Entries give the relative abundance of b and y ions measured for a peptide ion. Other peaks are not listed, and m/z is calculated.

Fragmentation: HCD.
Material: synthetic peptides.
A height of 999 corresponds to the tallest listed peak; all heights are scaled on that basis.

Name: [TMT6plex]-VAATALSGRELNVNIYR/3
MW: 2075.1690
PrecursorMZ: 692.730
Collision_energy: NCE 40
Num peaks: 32
175.119 999 y1
329.239 400 b1
338.182 190 y2
400.276 290 b2
451.266 90 y3
471.313 290 b3
528.822 90 b9++
565.309 160 y4
572.361 450 b4
588.828 20 y9++
593.343 60 b10++
617.339 30 y10++
643.398 629 b5
649.885 80 b11++
660.855 40 y11++
664.378 140 y5
706.907 549 b12++
717.397 30 y12++
752.915 40 y13++
756.482 290 b6
778.421 230 y6
803.439 40 y14++
813.462 559 b14++
838.958 70 y15++
843.514 70 b7
870.004 50 b15++
874.476 230 y16++
891.505 240 y7
900.535 40 b8
951.536 90 b16++
1020.547 200 y8
1412.806 10 b12

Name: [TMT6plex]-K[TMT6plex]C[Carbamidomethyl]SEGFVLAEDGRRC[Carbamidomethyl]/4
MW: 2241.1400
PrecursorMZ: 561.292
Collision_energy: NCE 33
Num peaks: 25
179.048 110 y1
274.640 999 y4++
294.218 50 b1++
332.153 210 y5++
335.150 20 y2
374.233 30 b2++
417.749 20 b3++
432.193 10 y7++
482.270 60 b4++
488.735 10 y8++
510.781 120 b5++
548.272 20 y4
584.315 380 b6++
587.428 10 b1
611.803 10 y10++
633.849 420 b7++
636.673 30 b13+++
640.314 60 y11++
690.391 180 b8++
704.836 20 y12++
725.910 70 b9++
748.352 20 y13++
790.431 60 b10++
828.367 30 y14++
847.945 220 b11++

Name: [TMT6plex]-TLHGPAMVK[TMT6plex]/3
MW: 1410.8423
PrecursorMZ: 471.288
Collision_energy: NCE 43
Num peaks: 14
291.184 490 b3++
319.695 490 b4++
331.218 749 b1
368.221 150 b5++
376.276 669 y1
403.740 140 b6++
444.302 999 b2
475.344 420 y2
581.361 120 b3
606.385 230 y3
638.382 170 b4
677.422 170 y4
774.474 40 y5
831.496 20 y6